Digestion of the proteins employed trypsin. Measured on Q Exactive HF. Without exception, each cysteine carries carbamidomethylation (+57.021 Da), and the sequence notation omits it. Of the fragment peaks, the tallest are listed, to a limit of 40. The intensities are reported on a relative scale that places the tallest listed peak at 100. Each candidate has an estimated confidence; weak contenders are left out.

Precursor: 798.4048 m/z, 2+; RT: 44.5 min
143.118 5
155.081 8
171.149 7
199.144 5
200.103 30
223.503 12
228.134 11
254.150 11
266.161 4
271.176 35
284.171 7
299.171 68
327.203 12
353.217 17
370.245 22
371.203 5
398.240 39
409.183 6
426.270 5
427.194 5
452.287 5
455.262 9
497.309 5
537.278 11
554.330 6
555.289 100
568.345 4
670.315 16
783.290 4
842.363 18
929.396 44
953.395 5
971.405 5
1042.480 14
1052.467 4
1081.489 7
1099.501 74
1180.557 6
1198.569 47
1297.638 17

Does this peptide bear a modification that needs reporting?
None.

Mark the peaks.
internal VV-CO 171.149, internal VV 199.144, b3 200.103, internal GAV 228.134, y2-H2O 266.161, a4 271.176, y2 284.171, b4 299.171, internal GAVV 327.203, a5 370.245, y3 371.203, b5 398.240, internal PSSH 409.183, b6 497.309, y5-H2O 537.278, b7 554.330, y5 555.289, y6 670.315, y8 842.363, y9 929.396, y10 1042.480, y11-H2O 1081.489, y11 1099.501, y12-H2O 1180.557, y12 1198.569, y13 1297.638

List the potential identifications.
* AGAVVVGISGDDPSSHK [0.99]

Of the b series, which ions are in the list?
b3, b4, b5, b6 and b7.